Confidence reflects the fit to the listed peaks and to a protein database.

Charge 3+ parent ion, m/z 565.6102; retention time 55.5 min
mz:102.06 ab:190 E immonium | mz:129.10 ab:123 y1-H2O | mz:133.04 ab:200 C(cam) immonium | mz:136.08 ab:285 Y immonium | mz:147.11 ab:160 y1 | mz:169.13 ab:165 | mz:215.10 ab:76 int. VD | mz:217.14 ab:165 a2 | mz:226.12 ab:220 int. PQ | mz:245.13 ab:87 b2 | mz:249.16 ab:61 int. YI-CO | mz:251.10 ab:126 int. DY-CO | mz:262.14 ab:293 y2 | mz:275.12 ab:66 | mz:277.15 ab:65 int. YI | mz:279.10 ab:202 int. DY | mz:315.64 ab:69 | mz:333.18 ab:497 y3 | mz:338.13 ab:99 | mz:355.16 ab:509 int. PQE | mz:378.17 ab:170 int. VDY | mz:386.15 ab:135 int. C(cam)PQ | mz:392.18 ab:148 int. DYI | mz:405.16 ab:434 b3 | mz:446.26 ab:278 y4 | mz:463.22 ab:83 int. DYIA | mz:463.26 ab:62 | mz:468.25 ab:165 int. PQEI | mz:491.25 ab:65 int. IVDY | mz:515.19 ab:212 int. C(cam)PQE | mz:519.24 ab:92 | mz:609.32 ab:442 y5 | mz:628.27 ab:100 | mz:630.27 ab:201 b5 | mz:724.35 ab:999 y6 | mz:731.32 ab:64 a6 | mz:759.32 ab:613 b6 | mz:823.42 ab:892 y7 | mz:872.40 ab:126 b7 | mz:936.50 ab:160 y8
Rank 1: LMC(cam)PQEIVDYIADK
Probability correct: 99%
Chemical formula: C74H119N17O24S2
Monoisotopic mass: 1693.8055 Da
Precursor error: +1.9 ppm
Explained intensity: 93%
Protein's organism: Homo sapiens

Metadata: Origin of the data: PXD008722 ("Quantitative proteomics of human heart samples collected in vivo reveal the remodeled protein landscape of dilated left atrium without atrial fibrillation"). Material from Homo sapiens was analysed. Experimental condition: material: right atrium biopsy; clinical group: mitral valve regurgitation; fraction: 10. Digestion protease: trypsin. The peptide ions were fragmented by HCD; the mass spectrometer was Q Exactive.